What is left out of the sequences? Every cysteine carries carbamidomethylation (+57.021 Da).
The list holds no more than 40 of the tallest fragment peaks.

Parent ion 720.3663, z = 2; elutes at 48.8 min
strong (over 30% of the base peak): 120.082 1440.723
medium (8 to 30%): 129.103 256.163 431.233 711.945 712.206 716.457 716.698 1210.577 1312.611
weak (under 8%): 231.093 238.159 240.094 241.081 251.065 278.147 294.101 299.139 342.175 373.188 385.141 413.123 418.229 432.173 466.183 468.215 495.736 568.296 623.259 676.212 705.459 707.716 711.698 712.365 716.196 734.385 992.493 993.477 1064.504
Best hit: KTFAEEVNQAFR (prob. 90%)
Modifications: none | Calculated mass: 1438.7205 Da | Matched intensity: 18% | Backbone bonds with an ion: 3 of 11 | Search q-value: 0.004 | Precursor neutral mass: 1438.718 Da | Residues the ladder does not order: K1-T2, F3-A4, V7-R12
Annotation:
immonium F	120.082
b4-NH3	431.233
y6	734.385
y8	992.493
y10	1210.577

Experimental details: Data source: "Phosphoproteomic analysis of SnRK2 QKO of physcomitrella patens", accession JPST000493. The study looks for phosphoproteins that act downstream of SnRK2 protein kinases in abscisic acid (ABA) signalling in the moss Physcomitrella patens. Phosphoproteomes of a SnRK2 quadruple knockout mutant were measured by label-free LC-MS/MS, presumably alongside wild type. Experimental condition: organism: Physcomitrella patens. Digestion was done with trypsin. The mass spectrometer used for acquisition was TripleTOF 5600.